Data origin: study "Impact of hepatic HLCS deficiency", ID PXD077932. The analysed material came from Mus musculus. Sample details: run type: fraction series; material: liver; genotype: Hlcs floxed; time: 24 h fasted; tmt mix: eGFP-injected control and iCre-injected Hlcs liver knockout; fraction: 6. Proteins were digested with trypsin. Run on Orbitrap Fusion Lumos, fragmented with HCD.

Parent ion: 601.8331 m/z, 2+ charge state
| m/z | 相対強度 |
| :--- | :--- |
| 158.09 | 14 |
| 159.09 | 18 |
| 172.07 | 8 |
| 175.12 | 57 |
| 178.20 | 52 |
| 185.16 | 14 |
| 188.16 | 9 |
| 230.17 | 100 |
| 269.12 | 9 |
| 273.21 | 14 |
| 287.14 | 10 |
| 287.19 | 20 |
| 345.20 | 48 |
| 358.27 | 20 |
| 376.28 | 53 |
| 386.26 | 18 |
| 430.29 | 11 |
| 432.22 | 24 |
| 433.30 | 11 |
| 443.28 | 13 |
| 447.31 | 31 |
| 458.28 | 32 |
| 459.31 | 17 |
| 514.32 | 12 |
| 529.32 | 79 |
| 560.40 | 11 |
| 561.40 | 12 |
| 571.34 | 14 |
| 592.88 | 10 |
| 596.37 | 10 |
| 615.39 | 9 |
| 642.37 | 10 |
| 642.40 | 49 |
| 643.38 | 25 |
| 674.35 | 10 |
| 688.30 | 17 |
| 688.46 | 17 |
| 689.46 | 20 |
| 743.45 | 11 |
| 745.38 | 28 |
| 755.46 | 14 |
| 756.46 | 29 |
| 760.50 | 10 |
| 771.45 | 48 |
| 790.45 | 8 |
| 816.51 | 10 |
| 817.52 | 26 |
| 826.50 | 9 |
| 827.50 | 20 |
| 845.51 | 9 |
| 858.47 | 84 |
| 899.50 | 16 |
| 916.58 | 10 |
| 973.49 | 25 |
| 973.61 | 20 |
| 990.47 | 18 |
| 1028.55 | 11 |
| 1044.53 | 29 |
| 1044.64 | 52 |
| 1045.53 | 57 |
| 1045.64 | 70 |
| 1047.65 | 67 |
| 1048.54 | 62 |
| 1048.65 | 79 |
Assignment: (tmt)-DIAIEQER (confidence 99%)
Elemental formula: C48[13C]4H88N13[15N]O18
Theoretical neutral mass: 1201.6506 Da
Precursor mass error: +0.9 ppm
Share of listed intensity explained: 37%
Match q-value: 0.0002
Species: Mus musculus
Neutral mass: 1201.652 Da
Stretches of unproven order: none
Ion assignments:
230.17: whole tag
858.47: y7
529.32: b3
175.12: y1
642.40: b4
345.20: b1
771.45: b5
458.28: b2
745.38: y6
432.22: y3
899.50: b6
158.09: y1-NH3
1028.55: b7
430.29: a2
743.45: a5
287.14: y2-NH3
674.35: y5
Probable second peptide in the scan: (tmt)-GVGAGAIAK(tmt), 2+, precursor 601.39. Ions: y1 376.28, b2 386.26, b3 443.28, y2 447.31, b4 514.32, y3 560.40, b5 571.34, y5 688.46, b7 755.46, y7 816.51, b8 826.50